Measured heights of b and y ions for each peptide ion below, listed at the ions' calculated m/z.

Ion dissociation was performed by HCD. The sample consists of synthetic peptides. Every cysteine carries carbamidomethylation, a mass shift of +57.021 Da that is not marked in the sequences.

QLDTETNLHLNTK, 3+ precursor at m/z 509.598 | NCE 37
1069.564 8.6 (y9+)
940.521 35.0 (y8+)
839.473 28.2 (y7+)
725.430 31.2 (y6+)
643.323 3.5 (y11++)
612.346 100.0 (y5+)
585.809 8.5 (y10++)
535.285 4.1 (y9++)
475.287 70.0 (y4+)
470.764 32.0 (y8++)
420.240 10.7 (y7++)
362.203 63.5 (y3+)
306.677 21.0 (y5++)
248.160 44.6 (y2+)
242.150 7.2 (b2+)
147.113 43.9 (y1+)

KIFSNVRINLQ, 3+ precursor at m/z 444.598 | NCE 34
1072.626 7.1 (b9+)
958.583 0.7 (b8+)
943.532 1.5 (y8+)
845.499 0.5 (b7+)
742.457 3.3 (y6+)
689.398 2.1 (b6+)
643.389 9.5 (y5+)
593.359 6.6 (b10++)
590.330 1.9 (b5+)
536.817 66.6 (b9++)
487.287 0.9 (y4+)
479.795 7.7 (b8++)
476.287 2.5 (b4+)
423.253 17.2 (b7++)
389.255 4.8 (b3+)
260.160 15.5 (y2+)
242.186 12.7 (b2+)
147.076 100.0 (y1+)

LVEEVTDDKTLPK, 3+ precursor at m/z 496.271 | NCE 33
1274.647 0.7 (y11+)
1145.605 5.4 (y10+)
1130.558 2.0 (b10+)
1016.562 16.6 (y9+)
917.494 43.4 (y8+)
816.446 19.0 (y7+)
701.419 12.0 (y6+)
687.362 11.9 (y12++)
637.827 31.9 (y11++)
622.324 0.5 (b11++)
586.392 10.8 (y5+)
573.306 18.4 (y10++)
570.313 0.5 (b5+)
508.785 25.3 (y9++)
471.245 3.0 (b4+)
459.251 25.7 (y8++)
458.297 8.8 (y4+)
408.727 4.6 (y7++)
357.250 8.7 (y3+)
351.213 10.4 (y6++)
342.202 3.8 (b3+)
293.700 2.0 (y5++)
244.166 100.0 (y2+)
213.160 42.3 (b2+)
147.113 12.9 (y1+)

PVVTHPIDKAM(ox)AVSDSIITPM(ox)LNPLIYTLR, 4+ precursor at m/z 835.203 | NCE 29
1346.750 20.4 (y11+)
1249.697 5.1 (y10+)
1102.662 16.1 (y9+)
996.527 22.2 (b19++)
989.578 20.3 (y8+)
946.003 15.1 (b18++)
889.461 34.5 (b17++)
875.535 76.0 (y7+)
859.467 5.2 (b8+)
832.919 24.1 (b16++)
789.403 8.5 (b15++)
778.482 4.3 (y6+)
724.403 12.9 (y12++)
688.374 8.5 (b13++)
673.879 100.0 (y11++)
664.687 13.9 (b19+++)
638.840 3.1 (b12++)
603.321 2.2 (b11++)
593.310 3.0 (b17+++)
555.615 4.9 (b16+++)
552.314 21.5 (y4+)
534.303 13.1 (b5+)
438.271 14.1 (y7++)
397.245 2.2 (b4+)
389.251 4.8 (y3+)
296.197 4.7 (b3+)
288.203 1.7 (y2+)
197.128 10.3 (b2+)
175.119 4.9 (y1+)

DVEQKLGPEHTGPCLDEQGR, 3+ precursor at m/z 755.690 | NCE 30
1291.628 2.9 (b12+)
1269.564 3.3 (y11+)
1132.505 36.4 (y10+)
1031.458 65.7 (y9+)
1025.984 25.3 (y18++)
1017.465 13.1 (b18++)
996.500 10.2 (b9+)
974.436 34.7 (y8+)
961.463 14.9 (y17++)
953.436 14.8 (b17++)
897.434 49.6 (y16++)
888.915 14.7 (b16++)
877.383 6.9 (y7+)
833.386 81.9 (y15++)
776.844 100.0 (y14++)
770.404 10.3 (b7+)
748.333 29.2 (y13++)
717.353 21.6 (y6+)
713.383 30.8 (b6+)
646.318 9.9 (b12++)
635.286 30.1 (y11++)
617.807 17.9 (b11++)
604.269 17.7 (y5+)
600.299 9.2 (b5+)
567.283 21.8 (b10++)
566.756 15.6 (y10++)
516.232 8.0 (y9++)
489.242 28.5 (y4+)
487.722 27.1 (y8++)
472.204 18.0 (b4+)
360.199 13.0 (y3+)
344.145 24.6 (b3+)
232.140 4.0 (y2+)
215.103 40.9 (b2+)
175.119 3.4 (y1+)

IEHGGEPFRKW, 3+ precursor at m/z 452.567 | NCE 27
976.500 13.1 (y8+)
919.478 4.0 (y7+)
862.457 1.1 (y6+)
733.414 21.1 (y5+)
636.362 6.2 (y4+)
623.278 12.4 (b6+)
621.804 28.8 (y10++)
576.301 5.0 (b10++)
557.283 100.0 (y9++)
512.254 0.6 (b9++)
494.236 2.0 (b5+)
488.754 29.1 (y8++)
460.243 2.4 (y7++)
437.214 2.0 (b4+)
380.193 7.6 (b3+)
367.211 40.3 (y5++)
360.669 1.9 (b7++)
333.192 1.1 (y2+)
312.143 2.5 (b6++)
243.134 14.0 (b2+)
205.097 3.2 (y1+)

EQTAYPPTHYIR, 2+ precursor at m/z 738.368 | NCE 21
1301.616 1.9 (b11+)
1218.627 12.3 (y10+)
1117.579 8.1 (y9+)
1046.542 18.2 (y8+)
1025.469 1.2 (b9+)
883.478 100.0 (y7+)
786.426 5.1 (y6+)
690.309 1.8 (b6+)
673.846 4.2 (y11++)
609.817 8.5 (y10++)
593.257 25.3 (b5+)
588.325 1.4 (y4+)
559.293 1.7 (y9++)
523.775 2.2 (y8++)
451.266 1.2 (y3+)
442.243 9.9 (y7++)
430.193 14.4 (b4+)
359.156 5.3 (b3+)
288.203 1.9 (y2+)
258.108 8.3 (b2+)
175.119 2.6 (y1+)

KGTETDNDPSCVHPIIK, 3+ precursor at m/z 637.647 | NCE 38
1304.542 10.1 (b12+)
1050.576 25.9 (y9+)
953.524 23.9 (y8+)
866.492 18.2 (y7+)
861.358 99.1 (b8+)
746.332 16.6 (b7+)
721.304 11.3 (b13++)
706.461 12.0 (y6+)
632.289 40.1 (b6+)
607.393 24.0 (y5+)
525.792 17.8 (y9++)
517.262 9.4 (b5+)
477.266 7.3 (y8++)
470.334 100.0 (y4+)
431.183 6.2 (b8++)
416.214 13.2 (b4+)
304.200 7.6 (y5++)
287.171 7.1 (b3+)
260.197 51.1 (y2+)
186.124 15.9 (b2+)
147.113 58.3 (y1+)

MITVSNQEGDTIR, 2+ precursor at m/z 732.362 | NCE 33
1332.675 2.4 (y12+)
1219.591 54.0 (y11+)
1118.544 27.8 (y10+)
1019.475 100.0 (y9+)
932.443 25.6 (y8+)
903.424 0.5 (b8+)
818.400 13.5 (y7+)
774.381 0.6 (b7+)
690.342 21.3 (y6+)
646.323 0.8 (b6+)
610.299 0.6 (y11++)
561.299 23.4 (y5+)
559.775 0.6 (y10++)
532.280 1.0 (b5+)
510.241 0.9 (y9++)
504.278 2.8 (y4+)
445.248 1.2 (b4+)
409.704 0.7 (y7++)
389.251 19.9 (y3+)
346.180 29.6 (b3+)
288.203 3.4 (y2+)
245.132 35.4 (b2+)
175.119 13.0 (y1+)

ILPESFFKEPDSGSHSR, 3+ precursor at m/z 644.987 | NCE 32
1480.682 1.4 (y13+)
1246.581 9.4 (y11+)
1099.513 14.5 (y10+)
971.418 34.1 (y9+)
910.434 3.5 (y16++)
853.892 100.0 (y15++)
842.375 99.7 (y8+)
836.404 3.4 (b15++)
805.366 32.3 (y14++)
745.322 12.1 (y7+)
740.844 67.1 (y13++)
697.328 13.1 (y12++)
630.295 44.3 (y6+)
623.794 14.3 (y11++)
550.260 14.6 (y10++)
543.263 11.0 (y5+)
486.242 5.9 (y4+)
421.691 45.1 (y8++)
399.210 6.3 (y3+)
373.165 1.8 (y7++)
315.651 13.0 (y6++)
272.135 2.2 (y5++)
262.151 4.6 (y2+)
227.175 27.1 (b2+)
200.109 3.8 (y3++)
175.119 12.7 (y1+)

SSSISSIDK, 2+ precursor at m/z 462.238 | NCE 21
836.436 7.9 (y8+)
777.362 1.0 (b8+)
749.404 100.0 (y7+)
662.372 27.2 (y6+)
549.288 59.5 (y5+)
418.722 7.1 (y8++)
375.206 9.6 (y7++)
331.690 1.2 (y6++)
262.140 4.9 (y2+)
262.103 5.4 (b3+)
175.071 47.4 (b2+)
147.113 2.9 (y1+)